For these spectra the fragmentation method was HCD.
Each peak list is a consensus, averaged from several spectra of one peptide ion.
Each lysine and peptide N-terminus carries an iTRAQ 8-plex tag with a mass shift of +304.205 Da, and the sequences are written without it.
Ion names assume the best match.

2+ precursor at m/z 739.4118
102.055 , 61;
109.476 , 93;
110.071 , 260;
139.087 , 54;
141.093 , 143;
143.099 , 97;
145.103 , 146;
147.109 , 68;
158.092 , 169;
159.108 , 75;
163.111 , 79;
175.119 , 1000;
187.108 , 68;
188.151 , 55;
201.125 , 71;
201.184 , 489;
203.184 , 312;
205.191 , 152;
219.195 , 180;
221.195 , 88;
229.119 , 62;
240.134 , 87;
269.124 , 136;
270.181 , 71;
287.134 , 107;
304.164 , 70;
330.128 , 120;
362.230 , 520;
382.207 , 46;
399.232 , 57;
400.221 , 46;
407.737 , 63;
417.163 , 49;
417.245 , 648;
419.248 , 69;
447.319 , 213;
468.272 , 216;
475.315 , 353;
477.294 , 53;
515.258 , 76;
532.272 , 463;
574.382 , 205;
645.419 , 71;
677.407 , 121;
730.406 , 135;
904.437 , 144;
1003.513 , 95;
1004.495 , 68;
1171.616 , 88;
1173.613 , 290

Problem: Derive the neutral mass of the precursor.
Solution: Evaluating 2 × (m/z − 1.00728) gives 1476.809 Da.

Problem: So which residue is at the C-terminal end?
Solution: Arginine (R).

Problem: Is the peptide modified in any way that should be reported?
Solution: None to report.

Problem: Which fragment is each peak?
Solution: y1 at 175.12; y2 at 304.16; y3 at 417.25; y4 at 532.27; y8 at 904.44; y9 at 1003.51; b1 at 362.23; b2 at 475.32; b3 at 574.38; b4 at 645.42; y1-NH3 at 158.09; y2-NH3 at 287.13; y3-H2O at 399.23; y3-NH3 at 400.22; y4-NH3 at 515.26; a2 at 447.32; p-H2O++ at 730.41; int SV at 187.11; int DL-CO at 201.13; int DL at 229.12; int VDD at 330.13; int SVDD at 417.16; imm(E) at 102.06

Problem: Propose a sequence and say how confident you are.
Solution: GLVASVDDLER (99%)

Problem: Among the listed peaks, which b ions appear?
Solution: b1, b2, b3 and b4.

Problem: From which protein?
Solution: Plastid-lipid-associated protein 6, chloroplastic (PAP6, Q9LW57), residues 101 to 111.

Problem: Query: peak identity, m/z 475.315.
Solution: Ion: b2. m/z: 475.315. Corresponds to the first 2 residues (GL), charge 1+.